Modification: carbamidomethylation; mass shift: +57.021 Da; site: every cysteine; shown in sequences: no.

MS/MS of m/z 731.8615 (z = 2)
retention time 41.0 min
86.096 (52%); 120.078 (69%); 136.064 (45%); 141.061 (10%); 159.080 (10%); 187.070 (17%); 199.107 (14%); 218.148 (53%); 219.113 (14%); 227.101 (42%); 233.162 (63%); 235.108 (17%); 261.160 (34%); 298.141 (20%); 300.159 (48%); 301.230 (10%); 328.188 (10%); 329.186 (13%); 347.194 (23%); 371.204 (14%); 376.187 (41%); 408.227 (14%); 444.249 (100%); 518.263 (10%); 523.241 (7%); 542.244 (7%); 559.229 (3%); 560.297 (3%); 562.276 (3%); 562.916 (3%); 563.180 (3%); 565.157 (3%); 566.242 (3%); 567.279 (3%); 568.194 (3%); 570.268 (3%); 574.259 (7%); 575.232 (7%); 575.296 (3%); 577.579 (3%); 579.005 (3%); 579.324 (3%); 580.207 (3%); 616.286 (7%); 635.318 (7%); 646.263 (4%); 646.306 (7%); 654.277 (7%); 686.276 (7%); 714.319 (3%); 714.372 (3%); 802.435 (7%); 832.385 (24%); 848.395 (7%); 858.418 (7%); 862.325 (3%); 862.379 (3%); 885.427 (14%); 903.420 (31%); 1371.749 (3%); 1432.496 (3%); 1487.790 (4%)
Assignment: FLDALAGESDPEAK (prob. 0.99)
PTMs: none | Chemical formula: C64H99N15O24 | Calculated mass: 1461.6987 Da | Precursor error: +6.6 ppm | Backbone bonds with an ion: 8 of 13 | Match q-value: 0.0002 | Precursor neutral mass: 1461.708 Da
Peak labels: 218.148: y2, 347.194: y3, 444.249: y4, 646.306: y6, 832.385: y8, 903.420: y9, 261.160: b2, 376.187: b3, 560.297: b5, 329.186: y3-H2O, 542.244: y5-NH3, 885.427: y9-H2O, 233.162: a2, 159.080: internal-DA-CO, 187.070: internal-DA, 199.107: internal-PE-CO, 227.101: internal-PE, 298.141: internal-PEA, 300.159: internal-LDA, 86.096: imm L/I, 120.078: imm F

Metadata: Peptides were generated by digestion with trypsin.